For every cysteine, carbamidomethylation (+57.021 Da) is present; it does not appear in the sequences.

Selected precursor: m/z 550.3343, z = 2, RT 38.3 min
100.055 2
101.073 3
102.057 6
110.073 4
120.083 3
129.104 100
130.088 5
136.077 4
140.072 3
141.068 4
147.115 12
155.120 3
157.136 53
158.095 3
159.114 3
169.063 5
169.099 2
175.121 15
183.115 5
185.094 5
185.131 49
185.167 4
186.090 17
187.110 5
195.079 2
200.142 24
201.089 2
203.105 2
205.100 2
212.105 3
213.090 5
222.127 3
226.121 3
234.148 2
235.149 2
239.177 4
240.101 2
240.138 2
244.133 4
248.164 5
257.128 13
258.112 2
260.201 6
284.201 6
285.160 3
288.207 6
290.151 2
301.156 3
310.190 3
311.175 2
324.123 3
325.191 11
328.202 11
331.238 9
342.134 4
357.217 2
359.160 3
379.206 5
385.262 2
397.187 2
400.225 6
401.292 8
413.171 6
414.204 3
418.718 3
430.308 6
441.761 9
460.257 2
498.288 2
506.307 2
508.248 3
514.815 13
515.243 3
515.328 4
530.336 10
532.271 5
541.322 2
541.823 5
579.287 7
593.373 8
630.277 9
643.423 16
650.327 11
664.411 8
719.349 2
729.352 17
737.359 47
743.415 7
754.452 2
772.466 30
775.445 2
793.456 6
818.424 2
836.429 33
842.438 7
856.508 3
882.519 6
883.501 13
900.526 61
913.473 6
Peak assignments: y1 175.121, y2 288.207, y3 401.292, y4 530.336, y5 643.423, y6 772.466, y7 900.526, y8++ 514.815, b2 200.142, b3 328.202, y1-NH3 158.095, y6-H2O 754.452, y7-H2O 882.519, y7-NH3 883.501, y7-H2O++ 441.761, y8-NH3++ 506.307, b2-NH3 183.115, b3-H2O 310.190, b3-NH3 311.175, parent-NH3++ 541.823, imm. Q 101.073, imm. E 102.057
Interpretation: AKQELELIR
Confidence: very high, 99%
PTMs: none | Elemental formula: C48H86N14O15 | Theoretical neutral mass: 1098.6397 Da | Species: Carnobacterium maltaromaticum | Observed mass: 1098.654 Da

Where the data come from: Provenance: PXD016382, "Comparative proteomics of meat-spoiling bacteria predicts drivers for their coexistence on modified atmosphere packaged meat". Conditions of this sample: material: bacterial cells; medium: meat simulation medium; time: exponential growth phase. The digest was prepared with trypsin. Acquisition: HCD on Q Exactive HF-X.